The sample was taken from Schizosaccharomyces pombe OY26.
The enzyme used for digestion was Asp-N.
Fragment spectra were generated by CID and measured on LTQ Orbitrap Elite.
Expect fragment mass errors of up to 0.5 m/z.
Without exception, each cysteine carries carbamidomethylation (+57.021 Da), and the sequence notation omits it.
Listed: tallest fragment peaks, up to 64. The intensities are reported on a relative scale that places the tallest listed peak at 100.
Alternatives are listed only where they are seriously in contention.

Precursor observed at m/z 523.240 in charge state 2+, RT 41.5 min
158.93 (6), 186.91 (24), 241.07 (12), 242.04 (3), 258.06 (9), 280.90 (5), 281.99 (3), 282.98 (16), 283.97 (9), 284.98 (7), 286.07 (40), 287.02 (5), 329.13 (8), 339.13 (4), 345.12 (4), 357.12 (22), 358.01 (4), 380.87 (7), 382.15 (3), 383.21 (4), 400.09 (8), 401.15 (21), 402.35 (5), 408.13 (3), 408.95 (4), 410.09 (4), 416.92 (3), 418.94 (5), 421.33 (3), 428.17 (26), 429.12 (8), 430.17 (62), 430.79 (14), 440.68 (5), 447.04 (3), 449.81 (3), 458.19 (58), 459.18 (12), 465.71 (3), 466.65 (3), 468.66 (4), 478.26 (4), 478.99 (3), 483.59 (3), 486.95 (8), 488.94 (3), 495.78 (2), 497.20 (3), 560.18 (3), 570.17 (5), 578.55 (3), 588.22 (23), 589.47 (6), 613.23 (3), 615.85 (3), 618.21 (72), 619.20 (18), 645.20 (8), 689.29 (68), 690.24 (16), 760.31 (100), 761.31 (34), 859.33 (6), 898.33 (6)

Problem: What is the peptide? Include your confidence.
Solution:
1) DAVAACGPRE (99%)

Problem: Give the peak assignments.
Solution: a2 (158.93) | b2 (186.91) | a3 (258.06) | b3 (286.07) | a4 (329.13) | b4-H2O (339.13) | y6^2+ (345.12) | b4 (357.12) | b4 iso1 (358.01) | y3-H2O (383.21) | y3 (401.15) | b5-H2O (410.09) | b5 (428.17) | b5 iso1 (429.12) | y8^2+ (430.17) | y4 (458.19) | y4 iso1 (459.18) | y9^2+ (465.71) | a6 (560.18) | b6-H2O (570.17) | b6 (588.22) | y5 (618.21) | y5 iso1 (619.20) | b7 (645.20) | y6 (689.29) | y6 iso1 (690.24) | y7 (760.31) | y7 iso1 (761.31) | y8 (859.33) | b9 (898.33)

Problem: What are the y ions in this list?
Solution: y3, y4, y5, y6, y7, y8 and y9.

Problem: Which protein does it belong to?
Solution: Small ribosomal subunit protein uS7A (rps5, O14277), residues 113 to 122; number of other genes with the same peptide: 1.

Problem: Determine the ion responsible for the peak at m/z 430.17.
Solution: m/z 430.17 is labelled y8^2+, which refers to the last 8 residues (VAACGPRE), charge 2+.

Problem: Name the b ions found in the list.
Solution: b2, b3, b4, b5, b6, b7 and b9.